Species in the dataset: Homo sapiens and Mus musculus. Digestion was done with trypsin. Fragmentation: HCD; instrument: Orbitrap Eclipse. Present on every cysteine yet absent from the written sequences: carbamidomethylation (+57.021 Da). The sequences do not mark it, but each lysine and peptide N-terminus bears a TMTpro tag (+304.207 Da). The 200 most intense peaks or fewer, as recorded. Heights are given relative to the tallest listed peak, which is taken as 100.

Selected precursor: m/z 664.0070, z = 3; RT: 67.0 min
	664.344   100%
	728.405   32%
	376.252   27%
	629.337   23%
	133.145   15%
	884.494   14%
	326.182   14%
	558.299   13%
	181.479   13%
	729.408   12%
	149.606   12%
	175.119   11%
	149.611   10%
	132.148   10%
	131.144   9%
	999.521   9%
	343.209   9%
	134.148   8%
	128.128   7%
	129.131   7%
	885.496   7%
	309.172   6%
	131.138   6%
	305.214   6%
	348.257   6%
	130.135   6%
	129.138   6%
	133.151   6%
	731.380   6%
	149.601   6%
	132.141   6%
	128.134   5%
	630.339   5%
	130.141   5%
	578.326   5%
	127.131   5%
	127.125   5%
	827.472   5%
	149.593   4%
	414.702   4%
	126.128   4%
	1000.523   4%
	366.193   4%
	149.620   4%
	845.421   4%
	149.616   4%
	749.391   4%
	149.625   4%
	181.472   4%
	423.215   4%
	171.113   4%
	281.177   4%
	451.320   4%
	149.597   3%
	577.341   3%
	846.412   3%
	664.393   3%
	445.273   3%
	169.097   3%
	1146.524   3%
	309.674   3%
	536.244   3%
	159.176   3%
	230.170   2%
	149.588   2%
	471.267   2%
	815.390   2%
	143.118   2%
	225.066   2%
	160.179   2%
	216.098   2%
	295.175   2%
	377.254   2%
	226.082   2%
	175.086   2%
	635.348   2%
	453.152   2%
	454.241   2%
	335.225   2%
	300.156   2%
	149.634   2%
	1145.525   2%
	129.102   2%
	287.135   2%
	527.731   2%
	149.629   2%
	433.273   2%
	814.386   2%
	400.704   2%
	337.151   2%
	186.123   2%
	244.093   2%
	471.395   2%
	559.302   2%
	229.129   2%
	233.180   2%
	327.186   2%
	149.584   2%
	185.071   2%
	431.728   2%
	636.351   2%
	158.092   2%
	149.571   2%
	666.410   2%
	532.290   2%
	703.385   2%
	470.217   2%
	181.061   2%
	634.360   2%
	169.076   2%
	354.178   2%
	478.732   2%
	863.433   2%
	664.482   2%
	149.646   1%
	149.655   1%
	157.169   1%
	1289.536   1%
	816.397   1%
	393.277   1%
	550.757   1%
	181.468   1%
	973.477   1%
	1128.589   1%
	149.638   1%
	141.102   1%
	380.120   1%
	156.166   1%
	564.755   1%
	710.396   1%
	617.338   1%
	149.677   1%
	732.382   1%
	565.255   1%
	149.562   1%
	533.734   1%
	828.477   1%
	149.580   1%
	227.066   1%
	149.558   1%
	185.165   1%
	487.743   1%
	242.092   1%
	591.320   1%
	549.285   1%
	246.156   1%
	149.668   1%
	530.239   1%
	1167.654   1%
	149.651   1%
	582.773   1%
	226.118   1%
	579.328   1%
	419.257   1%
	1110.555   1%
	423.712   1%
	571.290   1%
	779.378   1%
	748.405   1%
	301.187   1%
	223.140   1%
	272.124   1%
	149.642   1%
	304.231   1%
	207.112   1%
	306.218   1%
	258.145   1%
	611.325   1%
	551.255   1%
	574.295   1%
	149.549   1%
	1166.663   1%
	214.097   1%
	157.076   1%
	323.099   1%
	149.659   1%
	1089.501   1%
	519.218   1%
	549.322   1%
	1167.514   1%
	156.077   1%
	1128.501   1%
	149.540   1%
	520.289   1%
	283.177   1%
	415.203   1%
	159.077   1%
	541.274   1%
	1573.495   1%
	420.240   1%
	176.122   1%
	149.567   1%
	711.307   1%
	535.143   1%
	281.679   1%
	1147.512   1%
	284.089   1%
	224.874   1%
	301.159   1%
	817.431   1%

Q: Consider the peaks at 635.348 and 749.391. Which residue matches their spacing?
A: The gap equals 114.043 and corresponds to asparagine (N), which has a residue mass of 114.043.

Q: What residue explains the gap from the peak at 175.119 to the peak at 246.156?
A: A gap of 71.037 fits alanine (A), residue mass 71.037.

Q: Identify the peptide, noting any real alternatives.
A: AW(ox)GNNQDGVVASQPAR [good, 90%]

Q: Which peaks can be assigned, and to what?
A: 728.405 = y7+ | 376.252 = b1+ | 629.337 = y6+ | 133.145 = reporter | 884.494 = y9+ | 326.182 = y3-NH3+ | 558.299 = y5+ | 729.408 = y7+ iso1 | 175.119 = y1+ | 132.148 = reporter | 131.144 = reporter | 999.521 = y10+ | 343.209 = y3+ | 134.148 = reporter | 128.128 = reporter | 129.131 = reporter | 885.496 = y9+ iso1 | 131.138 = reporter | 305.214 = intact tag | 348.257 = a1+ | 130.135 = reporter | 129.138 = reporter | 133.151 = reporter | 731.380 = b4-H2O+ | 132.141 = reporter | 128.134 = reporter | 630.339 = y6+ iso1 | 130.141 = reporter | 578.326 = b2+ | 127.131 = reporter | 127.125 = reporter | 827.472 = y8+ | 126.128 = reporter | 1000.523 = y10+ iso1 | 845.421 = b5-H2O+ | 749.391 = b4+ | 171.113 = VA internal | 846.412 = b5-NH3+ | 169.097 = PA internal | 1146.524 = b8-NH3+ | 471.267 = y4+ | 143.118 = VA-CO internal | 216.098 = SQ internal | 377.254 = b1+ iso1 | 635.348 = b3+ | 454.241 = y4-NH3+ | 1145.525 = b8-H2O+ | 287.135 = ASQ internal | 244.093 = QD internal | 559.302 = y5+ iso1 | 229.129 = y2-NH3+ | 327.186 = y3-NH3+ iso1 | 636.351 = b3+ iso1 | 158.092 = y1-NH3+ | 863.433 = b5+ | 973.477 = b6-H2O+ | 141.102 = PA-CO internal | 710.396 = y7-H2O+ | 617.338 = b3-H2O+ | 732.382 = b4-H2O+ iso1 | 828.477 = y8+ iso1 | 246.156 = y2+ | 226.118 = QP internal | 579.328 = b2+ iso1 | 1110.555 = y11-NH3+ | 272.124 = DGV internal | 306.218 = intact tag iso1 | 258.145 = VAS internal | 611.325 = y6-H2O+ | 1089.501 = b7-NH3+ | 159.077 = AS internal | 541.274 = y5-NH3+ | 176.122 = y1+ iso1

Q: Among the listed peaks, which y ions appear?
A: y1, y2, y3, y4, y5, y6, y7, y8, y9 and y10.